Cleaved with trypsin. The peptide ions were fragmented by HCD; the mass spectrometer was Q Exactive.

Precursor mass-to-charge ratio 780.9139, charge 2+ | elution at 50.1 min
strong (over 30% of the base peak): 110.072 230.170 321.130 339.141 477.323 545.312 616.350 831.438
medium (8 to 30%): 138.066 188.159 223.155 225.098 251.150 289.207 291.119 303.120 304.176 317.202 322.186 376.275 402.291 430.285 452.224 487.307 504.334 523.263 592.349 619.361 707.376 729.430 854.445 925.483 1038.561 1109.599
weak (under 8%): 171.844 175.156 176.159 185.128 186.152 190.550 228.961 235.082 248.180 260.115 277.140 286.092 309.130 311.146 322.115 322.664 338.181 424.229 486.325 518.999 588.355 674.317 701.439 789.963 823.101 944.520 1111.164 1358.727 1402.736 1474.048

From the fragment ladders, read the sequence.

For the precursor at m/z 780.9139 in charge state 2+, the neutral mass is 1559.813 Da.

y series read C-terminus first; origin at water plus a proton (19.018):
y1 376.275: +357.257 = K(+229.16)
y2 477.323: +101.048 = T
y3 592.349: +115.026 = D
y(n) 925.483: +333.134 = a gap that fits F + W, or M(+15.99) + W (order open)
y(n) 1038.561: +113.078 = L/I
y(n) 1109.599: +71.038 = A
Whole peptide (MH+) minus the last y ion: 451.22 = unidentified residues

The b-ion series, read from the N-terminus, with a start of 1.007 (one proton):
b(n) 339.141: +338.134 = unidentified residues
b(n) 452.224: +113.083 = L/I
b(n) 523.263: +71.039 = A
b(n) 707.376: +184.113 = a gap that fits A + L/I (order open)
b(n) 854.445: +147.069 = F

Across the two ladders, b 707.376 to the complement of y 925.483: 71.03 = A
Across the two ladders, b 854.445 to the complement of y 592.349: 115.03 = D

These steps get as far as {338.134}LALAFDDTK(tmt), leaving the gaps open. I and L are not distinguished.

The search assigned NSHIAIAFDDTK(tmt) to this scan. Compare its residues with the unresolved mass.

The gap of 338.134 is NSH, calculated 338.134.
Its calculated mass is 1559.815 Da, and the precursor gives 1559.813.

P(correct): 0.99
Peak identities:
110.072 → imm(H)
185.128 → IA internal
223.155 → HI-CO internal
225.098 → SH internal
230.170 → cleaved tag
251.150 → HI internal
311.146 → a(3)
321.130 → b(3)-H2O
322.115 → b(3)-NH3
322.186 → HIA internal
338.181 → SHI internal
339.141 → b(3)
376.275 → y(1)
424.229 → a(4)
452.224 → b(4)
477.323 → y(2)
523.263 → b(5)
592.349 → y(3)
707.376 → b(7)
854.445 → b(8)
925.483 → y(6)
1038.561 → y(7)
1109.599 → y(8)